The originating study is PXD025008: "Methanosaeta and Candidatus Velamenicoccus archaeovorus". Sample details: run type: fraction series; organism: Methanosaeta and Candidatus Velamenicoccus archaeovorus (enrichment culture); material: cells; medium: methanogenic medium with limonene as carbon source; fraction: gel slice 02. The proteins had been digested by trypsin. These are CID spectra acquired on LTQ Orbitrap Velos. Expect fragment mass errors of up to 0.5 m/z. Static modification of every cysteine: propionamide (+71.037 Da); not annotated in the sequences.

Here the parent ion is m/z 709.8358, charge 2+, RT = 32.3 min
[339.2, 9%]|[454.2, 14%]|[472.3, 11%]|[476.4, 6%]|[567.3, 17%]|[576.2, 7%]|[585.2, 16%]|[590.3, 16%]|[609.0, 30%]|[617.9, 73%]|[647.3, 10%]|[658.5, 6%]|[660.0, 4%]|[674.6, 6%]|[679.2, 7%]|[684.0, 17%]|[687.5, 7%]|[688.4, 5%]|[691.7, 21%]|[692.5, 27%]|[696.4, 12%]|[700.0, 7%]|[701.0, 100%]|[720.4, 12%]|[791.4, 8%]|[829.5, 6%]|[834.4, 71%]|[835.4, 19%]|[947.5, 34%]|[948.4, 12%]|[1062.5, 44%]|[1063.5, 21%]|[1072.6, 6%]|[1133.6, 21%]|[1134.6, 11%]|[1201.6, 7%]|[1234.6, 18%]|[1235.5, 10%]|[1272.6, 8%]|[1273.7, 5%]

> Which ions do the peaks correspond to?
476.4 → y4
590.3 → y5
834.4 → y7
947.5 → y8
1062.5 → y9
1133.6 → y10
1234.6 → y11
617.9 → y11++
674.6 → y12++
472.3 → b5
585.2 → b6
829.5 → b8
1072.6 → b10
1201.6 → b11
1272.6 → b12
609.0 → y11-H2O++
339.2 → b4-H2O
454.2 → b5-H2O
696.4 → b7-H2O
567.3 → y10++ or b6-H2O
701.0 → prec-H2O++
835.4 → y7 M+1
948.4 → y8 M+1
1063.5 → y9 M+1
1134.6 → y10 M+1
1235.5 → y11 M+1
1273.7 → b12 M+1

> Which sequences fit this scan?
ALTADLEDNEEAK
Reliability: 99%